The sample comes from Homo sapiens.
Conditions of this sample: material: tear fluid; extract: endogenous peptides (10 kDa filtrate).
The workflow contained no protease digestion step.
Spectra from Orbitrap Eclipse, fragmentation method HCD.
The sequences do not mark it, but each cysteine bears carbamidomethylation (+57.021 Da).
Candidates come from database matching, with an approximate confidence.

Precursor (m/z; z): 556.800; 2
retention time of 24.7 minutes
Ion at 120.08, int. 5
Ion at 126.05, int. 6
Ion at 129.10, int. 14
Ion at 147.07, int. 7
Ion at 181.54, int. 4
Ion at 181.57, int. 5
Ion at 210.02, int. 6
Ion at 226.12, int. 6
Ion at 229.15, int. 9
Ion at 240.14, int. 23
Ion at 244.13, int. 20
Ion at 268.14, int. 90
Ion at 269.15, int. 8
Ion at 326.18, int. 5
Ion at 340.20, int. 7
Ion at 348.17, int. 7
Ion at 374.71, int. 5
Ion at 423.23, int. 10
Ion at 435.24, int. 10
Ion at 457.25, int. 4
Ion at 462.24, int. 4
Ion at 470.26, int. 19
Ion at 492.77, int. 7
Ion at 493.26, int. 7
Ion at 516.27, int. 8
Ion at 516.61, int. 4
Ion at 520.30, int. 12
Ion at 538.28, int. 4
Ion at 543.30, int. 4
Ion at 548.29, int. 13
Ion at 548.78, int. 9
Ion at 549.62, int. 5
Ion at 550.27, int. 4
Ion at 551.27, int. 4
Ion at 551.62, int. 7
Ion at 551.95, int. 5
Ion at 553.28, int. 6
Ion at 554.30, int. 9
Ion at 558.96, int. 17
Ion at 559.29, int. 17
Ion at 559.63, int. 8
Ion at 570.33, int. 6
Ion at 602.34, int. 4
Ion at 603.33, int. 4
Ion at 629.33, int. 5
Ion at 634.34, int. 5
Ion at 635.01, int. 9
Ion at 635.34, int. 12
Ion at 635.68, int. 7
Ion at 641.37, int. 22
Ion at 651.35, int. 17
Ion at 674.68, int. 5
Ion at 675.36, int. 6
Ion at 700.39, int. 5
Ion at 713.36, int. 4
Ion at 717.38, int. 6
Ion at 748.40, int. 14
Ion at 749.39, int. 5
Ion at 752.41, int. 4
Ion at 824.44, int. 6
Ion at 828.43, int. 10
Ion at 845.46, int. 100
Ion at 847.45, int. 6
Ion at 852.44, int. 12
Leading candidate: [Gln->pyro-Glu]-QRPPPPGRPQ, probability 99%
PTMs: cyclisation to pyroglutamate on the N-terminus; Molecular formula: C49H77N17O13; Intensity explained: 57%; Backbone bonds with an ion: 8 of 9; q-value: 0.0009; Source protein: Basic salivary proline-rich protein 3 (PRB3, Q04118); Protein positions: 300-309; Organism: Homo sapiens
Annotation: {"147.07": "y1", "226.12": "y2-H2O", "240.14": "a2", "244.13": "y2", "268.14": "b2", "326.18": "y6^2+", "348.17": "b3-NH3", "374.71": "y7^2+", "423.23": "y8^2+", "435.24": "b8^2+", "457.25": "y4", "462.24": "b4", "492.77": "y9-NH3^2+", "548.29": "precursor-NH3^2+", "554.30": "y5", "559.29": "b5", "602.34": "PPPPGR internal", "651.35": "y6", "713.36": "b7", "748.40": "y7", "828.43": "y8-NH3", "845.46": "y8", "852.44": "b8-NH3"}